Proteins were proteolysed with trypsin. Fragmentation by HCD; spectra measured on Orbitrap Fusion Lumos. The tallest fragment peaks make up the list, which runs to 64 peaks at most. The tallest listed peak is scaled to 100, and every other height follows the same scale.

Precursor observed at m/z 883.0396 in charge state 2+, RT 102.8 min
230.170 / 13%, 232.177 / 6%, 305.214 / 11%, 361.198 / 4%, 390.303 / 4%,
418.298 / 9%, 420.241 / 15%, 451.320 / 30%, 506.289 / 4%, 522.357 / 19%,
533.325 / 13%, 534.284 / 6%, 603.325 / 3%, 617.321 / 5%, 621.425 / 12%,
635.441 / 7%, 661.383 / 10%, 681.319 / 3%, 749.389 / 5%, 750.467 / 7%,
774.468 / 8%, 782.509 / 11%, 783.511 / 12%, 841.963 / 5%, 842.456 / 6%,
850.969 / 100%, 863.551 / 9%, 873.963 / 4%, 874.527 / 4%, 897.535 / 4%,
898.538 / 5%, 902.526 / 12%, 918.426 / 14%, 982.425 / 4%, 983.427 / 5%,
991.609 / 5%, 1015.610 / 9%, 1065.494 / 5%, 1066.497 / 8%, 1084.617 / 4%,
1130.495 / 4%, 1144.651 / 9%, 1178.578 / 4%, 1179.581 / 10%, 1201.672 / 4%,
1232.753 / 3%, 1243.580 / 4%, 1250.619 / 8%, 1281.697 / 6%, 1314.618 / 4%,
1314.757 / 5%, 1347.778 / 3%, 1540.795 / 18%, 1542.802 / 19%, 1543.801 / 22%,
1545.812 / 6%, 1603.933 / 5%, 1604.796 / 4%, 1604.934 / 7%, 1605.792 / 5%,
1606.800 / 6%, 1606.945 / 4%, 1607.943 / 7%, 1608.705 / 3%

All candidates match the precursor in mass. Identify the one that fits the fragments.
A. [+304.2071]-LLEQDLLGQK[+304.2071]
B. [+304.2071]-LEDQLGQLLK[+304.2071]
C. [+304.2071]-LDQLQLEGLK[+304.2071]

It is C, [+304.2071]-LDQLQLEGLK[+304.2071].

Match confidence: near certain
Matched peaks: 451.32 is y1, 533.33 is b2, 621.43 is y3, 902.53 is b5, 305.21 is intact tag, 661.38 is b3, 1015.61 is b6, 863.55 is y5, 1144.65 is b7, 418.30 is b1, 774.47 is b4, 750.47 is y4, 1314.76 is b9, 991.61 is y6, 874.53 is precursor-NH3^2, 1201.67 is b8, 390.30 is a1, 1232.75 is y8, 1347.78 is y9